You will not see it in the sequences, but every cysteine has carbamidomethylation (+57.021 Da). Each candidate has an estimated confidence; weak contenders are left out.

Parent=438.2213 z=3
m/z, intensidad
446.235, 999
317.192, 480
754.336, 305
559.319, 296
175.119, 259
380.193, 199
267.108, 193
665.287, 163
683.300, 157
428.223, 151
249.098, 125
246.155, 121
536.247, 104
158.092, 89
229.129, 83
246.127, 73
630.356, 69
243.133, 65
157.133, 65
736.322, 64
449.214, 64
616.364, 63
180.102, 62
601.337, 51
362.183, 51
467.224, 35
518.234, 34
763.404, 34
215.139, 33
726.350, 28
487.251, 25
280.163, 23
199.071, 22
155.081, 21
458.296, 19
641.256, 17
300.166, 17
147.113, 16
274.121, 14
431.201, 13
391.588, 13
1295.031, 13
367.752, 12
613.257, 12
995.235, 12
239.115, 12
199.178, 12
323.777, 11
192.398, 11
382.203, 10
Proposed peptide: EHLSSEALEAAR
Assignment confidence: 0.99
Modified residues: none
Molecular formula: C54H89N17O21
Bonds covered: 9 of 11
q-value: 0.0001
From protein: Large ribosomal subunit protein uL16 (rpl-10L, Q09533)
Peak assignments: y1 = 175.119, y2 = 246.155, y3 = 317.192, y4 = 446.235, y5 = 559.319, y5^2 = 280.163, y6 = 630.356, b2 = 267.108, b3 = 380.193, b4 = 467.224, b6 = 683.300, b7 = 754.336, y1-NH3 = 158.092, y2-NH3 = 229.129, y3-NH3 = 300.166, y4-H2O = 428.223, b2-H2O = 249.098, b3-H2O = 362.183, b4-H2O = 449.214, b5-H2O = 536.247, b6-H2O = 665.287, b7-H2O = 736.322, a2 = 239.115, int. LE-CO = 215.139, int. LE = 243.133

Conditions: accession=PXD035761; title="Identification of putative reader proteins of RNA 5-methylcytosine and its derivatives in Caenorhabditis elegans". The sample under study is from Caenorhabditis elegans. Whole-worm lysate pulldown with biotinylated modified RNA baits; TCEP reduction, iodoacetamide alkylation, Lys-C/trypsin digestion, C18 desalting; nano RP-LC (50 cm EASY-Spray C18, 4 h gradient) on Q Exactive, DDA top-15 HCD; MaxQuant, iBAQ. Experimental condition: material: whole worm lysate, RNA bait pulldown; time: gravid adult; medium: NGM plates with E. coli HB101. Protease: trypsin. Mass spectrometer: Q Exactive. These are deconvoluted peaks, so an ion of higher charge, the precursor included, can appear at its 1+ m/z.